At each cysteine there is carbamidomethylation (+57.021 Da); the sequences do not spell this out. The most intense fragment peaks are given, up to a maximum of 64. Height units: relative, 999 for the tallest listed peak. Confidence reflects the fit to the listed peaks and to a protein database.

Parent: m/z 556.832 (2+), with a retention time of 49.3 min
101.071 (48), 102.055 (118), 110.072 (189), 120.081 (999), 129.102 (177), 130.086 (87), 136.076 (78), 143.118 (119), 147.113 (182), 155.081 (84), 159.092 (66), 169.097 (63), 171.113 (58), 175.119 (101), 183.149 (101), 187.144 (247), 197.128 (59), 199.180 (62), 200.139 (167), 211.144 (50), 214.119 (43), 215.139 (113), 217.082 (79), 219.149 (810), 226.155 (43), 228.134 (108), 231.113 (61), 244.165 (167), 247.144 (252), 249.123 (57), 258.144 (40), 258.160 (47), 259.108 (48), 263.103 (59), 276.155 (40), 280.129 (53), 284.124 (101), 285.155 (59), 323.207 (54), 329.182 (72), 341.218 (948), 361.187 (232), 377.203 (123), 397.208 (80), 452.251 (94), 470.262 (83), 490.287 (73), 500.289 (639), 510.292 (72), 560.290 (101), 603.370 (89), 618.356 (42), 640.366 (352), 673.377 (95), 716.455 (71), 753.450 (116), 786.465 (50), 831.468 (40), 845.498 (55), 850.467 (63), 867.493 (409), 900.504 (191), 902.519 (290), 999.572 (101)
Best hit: LPGELLITEK
Probability correct: 99%
Mods: none
Formula: C51H89N11O16
Theoretical neutral mass: 1111.6489 Da
Bond coverage: 9 of 9
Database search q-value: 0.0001
Order taken from the database: none
Peak labels:
101.071 (48) "n/a", 102.055 (118) "imm E", 110.072 (189) "n/a", 120.081 (999) "n/a", 129.102 (177) "y1-H2O", 130.086 (87) "y1-NH3", 136.076 (78) "n/a", 143.118 (119) "n/a", 147.113 (182) "y1", 155.081 (84) "n/a", 159.092 (66) "n/a", 169.097 (63) "n/a", 171.113 (58) "n/a", 175.119 (101) "n/a", 183.149 (101) "a2", 187.144 (247) "n/a", 197.128 (59) "n/a", 199.180 (62) "n/a", 200.139 (167) "n/a", 211.144 (50) "b2", 214.119 (43) "n/a", 215.139 (113) "n/a", 217.082 (79) "n/a", 219.149 (810) "n/a", 226.155 (43) "n/a", 228.134 (108) "n/a", 231.113 (61) "n/a", 244.165 (167) "n/a", 247.144 (252) "n/a", 249.123 (57) "n/a", 258.144 (40) "y2-H2O", 258.160 (47) "n/a", 259.108 (48) "n/a", 263.103 (59) "n/a", 276.155 (40) "y2", 280.129 (53) "n/a", 284.124 (101) "PGE internal", 285.155 (59) "n/a", 323.207 (54) "n/a", 329.182 (72) "n/a", 341.218 (948) "n/a", 361.187 (232) "n/a", 377.203 (123) "y3", 397.208 (80) "b4", 452.251 (94) "n/a", 470.262 (83) "n/a", 490.287 (73) "y4", 500.289 (639) "y9²⁺", 510.292 (72) "b5", 560.290 (101) "n/a", 603.370 (89) "y5", 618.356 (42) "n/a", 640.366 (352) "n/a", 673.377 (95) "n/a", 716.455 (71) "y6", 753.450 (116) "n/a", 786.465 (50) "n/a", 831.468 (40) "n/a", 845.498 (55) "y7", 850.467 (63) "n/a", 867.493 (409) "n/a", 900.504 (191) "n/a", 902.519 (290) "y8", 999.572 (101) "y9"
Probably mixed in: FVNLGIEPPK (2+, m/z 557.32): y2 = 244.165 | b2 = 247.144 | y3 = 341.218 | b3 = 361.187 | y4 = 470.262 | y6 = 640.366 | y7 = 753.450 | y8 = 867.493

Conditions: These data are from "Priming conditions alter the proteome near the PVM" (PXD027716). Organism of origin: Mus musculus. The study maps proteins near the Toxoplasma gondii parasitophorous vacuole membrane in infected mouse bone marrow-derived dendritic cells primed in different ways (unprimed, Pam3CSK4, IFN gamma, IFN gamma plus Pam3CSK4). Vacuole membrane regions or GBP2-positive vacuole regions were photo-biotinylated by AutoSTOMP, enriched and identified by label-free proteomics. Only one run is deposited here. The sample: strain: T. gondii ME49 expressing GFP and luciferase; material: bone marrow-derived dendritic cells; treatment: Toxoplasma gondii infection; time: 2 h post-infection. Protease for the digest: trypsin. Note that the data were acquired on Q Exactive HF with HCD fragmentation.